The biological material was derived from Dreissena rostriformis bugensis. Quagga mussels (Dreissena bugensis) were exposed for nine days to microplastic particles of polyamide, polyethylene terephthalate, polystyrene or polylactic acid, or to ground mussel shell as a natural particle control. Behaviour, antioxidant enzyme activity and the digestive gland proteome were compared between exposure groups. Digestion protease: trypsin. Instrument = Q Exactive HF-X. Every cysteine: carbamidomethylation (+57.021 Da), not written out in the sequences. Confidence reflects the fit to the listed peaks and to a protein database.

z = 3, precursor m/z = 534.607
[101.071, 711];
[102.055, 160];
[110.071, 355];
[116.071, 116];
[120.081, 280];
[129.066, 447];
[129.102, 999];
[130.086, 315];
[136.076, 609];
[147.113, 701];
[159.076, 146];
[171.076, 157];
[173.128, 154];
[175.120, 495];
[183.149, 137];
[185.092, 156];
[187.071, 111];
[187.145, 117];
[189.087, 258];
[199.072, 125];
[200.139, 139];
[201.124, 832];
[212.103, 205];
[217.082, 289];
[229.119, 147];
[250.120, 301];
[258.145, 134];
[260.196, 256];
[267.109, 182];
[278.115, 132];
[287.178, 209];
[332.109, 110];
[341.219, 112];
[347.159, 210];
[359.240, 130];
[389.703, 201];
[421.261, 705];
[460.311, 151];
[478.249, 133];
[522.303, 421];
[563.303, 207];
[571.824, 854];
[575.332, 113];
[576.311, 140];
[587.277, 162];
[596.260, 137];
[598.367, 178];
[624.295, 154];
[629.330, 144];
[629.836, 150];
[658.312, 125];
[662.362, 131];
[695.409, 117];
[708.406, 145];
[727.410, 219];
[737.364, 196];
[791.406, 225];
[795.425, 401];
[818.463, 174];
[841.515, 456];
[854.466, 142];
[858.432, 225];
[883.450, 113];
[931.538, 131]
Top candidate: GASEDPNLDKDTVIK
Confidence: 0.99
Calculated mass: 1600.7944 Da
Share of listed intensity explained: 35%
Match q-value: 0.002
Protein match: 2-oxoisovalerate dehydrogenase subunit alpha (DPMN_093686, A0A9D4R254)
Location: 87-101
Precursor neutral mass: 1600.799 Da
Termini: one end was not made by the enzyme
Order not fixed by the main ion series: G1-A2, S3-E4, P6-N7, D9-K10, T12-V13
Interpreted peaks:
147.113 → y1
260.196 → y2
460.311 → y4
575.332 → y5
818.463 → y7
931.538 → y8
571.824 → y10^2
629.330 → y11^2
737.364 → y13^2
129.066 → b2
129.102 → y1-H2O
130.086 → y1-NH3
563.303 → y10-NH3^2
101.071 → a2
332.109 → SED internal
102.055 → Imm-E
629.836 → y11^2+i